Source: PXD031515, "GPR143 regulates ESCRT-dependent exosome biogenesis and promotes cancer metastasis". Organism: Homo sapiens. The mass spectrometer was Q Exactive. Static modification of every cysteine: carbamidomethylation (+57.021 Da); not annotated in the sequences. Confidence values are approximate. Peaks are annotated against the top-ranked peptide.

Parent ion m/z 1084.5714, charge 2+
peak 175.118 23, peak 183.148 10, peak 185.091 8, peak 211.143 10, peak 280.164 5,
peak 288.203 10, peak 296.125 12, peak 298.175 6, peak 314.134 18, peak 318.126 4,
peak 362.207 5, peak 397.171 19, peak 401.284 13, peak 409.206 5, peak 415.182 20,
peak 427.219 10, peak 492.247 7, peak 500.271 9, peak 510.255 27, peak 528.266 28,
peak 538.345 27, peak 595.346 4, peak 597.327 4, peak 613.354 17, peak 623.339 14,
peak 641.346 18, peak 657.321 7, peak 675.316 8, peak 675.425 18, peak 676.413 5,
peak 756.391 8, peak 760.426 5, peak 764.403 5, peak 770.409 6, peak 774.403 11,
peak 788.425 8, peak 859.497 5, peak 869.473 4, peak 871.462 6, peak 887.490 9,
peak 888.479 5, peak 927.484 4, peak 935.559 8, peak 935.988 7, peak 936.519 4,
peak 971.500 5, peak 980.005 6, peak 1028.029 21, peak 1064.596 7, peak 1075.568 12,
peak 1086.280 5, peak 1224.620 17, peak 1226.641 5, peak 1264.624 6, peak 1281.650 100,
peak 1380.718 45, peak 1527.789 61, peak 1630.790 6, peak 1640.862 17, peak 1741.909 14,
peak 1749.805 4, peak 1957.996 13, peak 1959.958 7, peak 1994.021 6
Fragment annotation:
  175.118 y1 +R
  288.203 y2 +L
  401.284 y3 +L
  538.345 y4 +H
  935.559 y7 +FLH
  1064.596 y8 +E
  1224.620 y9 +C
  1281.650 y10 +G
  1380.718 y11 +V
  1527.789 y12 +F
  764.403 y12++
  1640.862 y13 +I
  1741.909 y14 +T
  871.462 y14++
  935.988 y15++ +E
  1957.996 y16 +S
  1028.029 y17++ +P
  211.143 b2 +LP
  298.175 b3 +S
  427.219 b4 +E
  528.266 b5 +T
  641.346 b6 +I
  788.425 b7 +F
  887.490 b8 +V
  1630.790 b14
  1994.021 b17 +HLL
  1264.624 y10-NH3
  927.484 y15-NH3++
  280.164 b3-H2O
  409.206 b4-H2O
  510.255 b5-H2O
  623.339 b6-H2O
  770.409 b7-H2O
  869.473 b8-H2O
  183.148 a2
  500.271 a5
  613.354 a6
  760.426 a7
  859.497 a8
  1075.568 precursor-H2O++
  185.091 int PS
  296.125 int PSE-H2O
  314.134 int PSE
  318.126 int SET
  362.207 int TIF
  415.182 int PSET
  888.479 b8 13C
Best candidate: LPSETIFVGCEFLHHLLR 99%
Modifications: only the fixed ones; Molecular formula: C100H154N26O26S; Error: +1.6 ppm; Source protein: Gem-associated protein 4 (GEMIN4, P57678); Protein positions: 308-325; Protein's organism: Homo sapiens; Observed mass: 2167.128 Da; Residues whose order the peaks leave open: F12-H14